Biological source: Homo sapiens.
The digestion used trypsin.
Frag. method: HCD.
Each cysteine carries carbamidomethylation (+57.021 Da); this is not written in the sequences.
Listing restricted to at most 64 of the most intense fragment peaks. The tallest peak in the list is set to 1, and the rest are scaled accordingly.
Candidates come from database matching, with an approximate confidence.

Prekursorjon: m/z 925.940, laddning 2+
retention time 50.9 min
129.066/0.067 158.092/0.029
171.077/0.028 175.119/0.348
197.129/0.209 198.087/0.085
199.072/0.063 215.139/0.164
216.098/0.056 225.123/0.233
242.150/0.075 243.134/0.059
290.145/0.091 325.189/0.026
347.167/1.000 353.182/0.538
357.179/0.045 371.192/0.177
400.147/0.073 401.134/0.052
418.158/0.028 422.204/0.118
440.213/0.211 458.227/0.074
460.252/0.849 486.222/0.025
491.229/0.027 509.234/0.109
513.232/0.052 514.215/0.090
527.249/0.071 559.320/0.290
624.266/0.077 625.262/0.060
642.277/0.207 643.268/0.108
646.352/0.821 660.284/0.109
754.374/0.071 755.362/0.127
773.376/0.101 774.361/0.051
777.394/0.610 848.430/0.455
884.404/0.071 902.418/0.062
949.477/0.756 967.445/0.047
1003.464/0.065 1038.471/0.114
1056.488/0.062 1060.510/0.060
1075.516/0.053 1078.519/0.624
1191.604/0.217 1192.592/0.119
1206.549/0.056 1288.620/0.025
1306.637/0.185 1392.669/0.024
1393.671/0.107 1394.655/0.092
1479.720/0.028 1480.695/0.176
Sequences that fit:
1. EIQSSN[Deamidated]LETAMSVIGDR [confident]
Calculated monoisotopic mass: 1849.8728 Da | Backbone bonds with an ion: 15 of 16 | Species: Homo sapiens
Fragment ions: {"347.167": "y3", "460.252": "y4", "646.352": "y6", "949.477": "y9", "1078.519": "y10", "777.394": "y7", "353.182": "b3-H2O", "848.430": "y8", "175.119": "y1", "559.320": "y5", "225.123": "b2-H2O", "1191.604": "y11", "440.213": "b4-H2O", "642.277": "b6-H2O", "1306.637": "y12", "371.192": "b3", "1480.695": "y14", "215.139": "a2", "755.362": "b7-H2O", "660.284": "b6", "1393.671": "y13", "290.145": "y2", "198.087": "internal QS-H2O", "242.150": "internal IQ", "458.227": "b4", "527.249": "b5-H2O", "884.404": "b8-H2O", "1003.464": "b9", "902.418": "b8", "1056.488": "b10-H2O", "1060.510": "y10-H2O", "243.134": "b2", "216.098": "internal QS", "158.092": "y1-NH3", "418.158": "internal QSSN[Deamidated]", "1288.620": "y12-H2O"}